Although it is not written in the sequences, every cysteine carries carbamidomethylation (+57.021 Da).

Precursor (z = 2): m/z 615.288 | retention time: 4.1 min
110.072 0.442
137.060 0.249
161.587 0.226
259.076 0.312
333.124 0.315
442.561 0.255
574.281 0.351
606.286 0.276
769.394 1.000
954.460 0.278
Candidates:
  QM[Oxidation]GQPTSHATR [high]
Modifications: oxidation on M2; Elemental formula: C48H80N18O18S; Theoretical neutral mass: 1228.5619 Da; Intensity explained: 71%; Bonds covered: 3 of 10; Source protein: Aha1 domain protein (MXAN_2836, Q1D8H6); Species: Myxococcus xanthus; Order not fixed by the main ion series: Q1-M2, P5-R11
Peak annotations: imm. H at 110.07; b2-NH3 at 259.08; b3 at 333.12; precursor-H2O++ at 606.29; y7 at 769.39; y9 at 954.46

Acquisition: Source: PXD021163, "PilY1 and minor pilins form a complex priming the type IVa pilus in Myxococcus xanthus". The sample was prepared from Myxococcus xanthus DK 1622. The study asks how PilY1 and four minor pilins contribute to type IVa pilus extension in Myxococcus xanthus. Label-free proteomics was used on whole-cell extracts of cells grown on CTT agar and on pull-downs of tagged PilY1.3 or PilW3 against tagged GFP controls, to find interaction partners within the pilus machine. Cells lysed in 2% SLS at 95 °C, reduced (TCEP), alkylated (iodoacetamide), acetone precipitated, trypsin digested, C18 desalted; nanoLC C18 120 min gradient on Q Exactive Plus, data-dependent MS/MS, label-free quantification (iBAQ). The sample: strain: DK1622 derivative. Proteolytic enzyme: trypsin.